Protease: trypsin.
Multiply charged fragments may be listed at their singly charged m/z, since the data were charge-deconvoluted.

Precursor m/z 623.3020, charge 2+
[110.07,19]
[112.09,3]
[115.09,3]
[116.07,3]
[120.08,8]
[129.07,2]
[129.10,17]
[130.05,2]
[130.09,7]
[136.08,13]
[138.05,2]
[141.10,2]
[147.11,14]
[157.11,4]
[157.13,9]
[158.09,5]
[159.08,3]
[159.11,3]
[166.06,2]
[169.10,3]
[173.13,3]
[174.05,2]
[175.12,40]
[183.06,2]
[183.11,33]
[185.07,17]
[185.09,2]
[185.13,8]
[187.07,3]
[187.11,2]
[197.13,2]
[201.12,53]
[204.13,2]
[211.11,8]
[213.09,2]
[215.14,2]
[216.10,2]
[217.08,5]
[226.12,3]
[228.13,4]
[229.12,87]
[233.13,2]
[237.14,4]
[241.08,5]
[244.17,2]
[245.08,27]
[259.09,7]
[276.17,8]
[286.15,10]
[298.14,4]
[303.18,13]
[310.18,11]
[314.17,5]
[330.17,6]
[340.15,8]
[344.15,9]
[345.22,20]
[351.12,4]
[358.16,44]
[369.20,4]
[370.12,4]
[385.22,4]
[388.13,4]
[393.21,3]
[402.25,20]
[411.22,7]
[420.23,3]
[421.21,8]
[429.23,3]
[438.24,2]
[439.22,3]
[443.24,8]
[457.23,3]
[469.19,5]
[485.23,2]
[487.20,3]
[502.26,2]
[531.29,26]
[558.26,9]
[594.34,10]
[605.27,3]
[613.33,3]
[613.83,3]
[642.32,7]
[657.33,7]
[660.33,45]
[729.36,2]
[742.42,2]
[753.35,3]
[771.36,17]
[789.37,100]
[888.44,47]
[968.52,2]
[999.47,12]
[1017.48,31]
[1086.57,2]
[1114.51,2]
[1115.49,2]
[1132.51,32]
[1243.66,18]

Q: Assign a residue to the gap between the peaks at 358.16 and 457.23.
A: The distance between the peaks is 99.07, which fits the residue mass of valine (V), 99.07.

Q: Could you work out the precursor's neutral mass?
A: Mass (neutral) 1244.589 Da, computed as (m/z − 1.00728) × 2.

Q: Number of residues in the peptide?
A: 10 amino acid residues.

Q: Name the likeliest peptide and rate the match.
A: LDEVEEEVQR (secure, 99%)

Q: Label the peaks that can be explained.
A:
112.09	immonium R-NH3
157.11	y1-H2O
158.09	y1-NH3
175.12	y1
201.12	a2
211.11	b2-H2O
217.08	internal DE-CO
228.13	internal VQ
229.12	b2
241.08	internal EE-H2O
245.08	internal DE
259.09	internal EE
286.15	y2-NH3
303.18	y2
330.17	a3
340.15	b3-H2O
344.15	internal DEV
358.16	b3
370.12	internal EEE-H2O
385.22	y3-NH3
388.13	internal EEE
402.25	y3
429.23	a4
439.22	b4-H2O
457.23	b4
531.29	y4
642.32	y5-H2O
660.33	y5
771.36	y6-H2O
789.37	y6
888.44	y7
999.47	y8-H2O
1017.48	y8
1114.51	y9-H2O
1115.49	y9-NH3
1132.51	y9

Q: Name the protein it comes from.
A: LOW QUALITY PROTEIN: myosin heavy chain, non-muscle (LOC118264677, A0A9R0E7Q1, Spodoptera frugiperda), residues 1886 to 1895 (shared; other genes: 2).

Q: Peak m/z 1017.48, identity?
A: The peak at m/z 1017.48 is assigned to y8, which represents the last 8 residues (EVEEEVQR), charge 1+.

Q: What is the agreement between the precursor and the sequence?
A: Computed m/z 623.3015, giving +0.8 ppm error.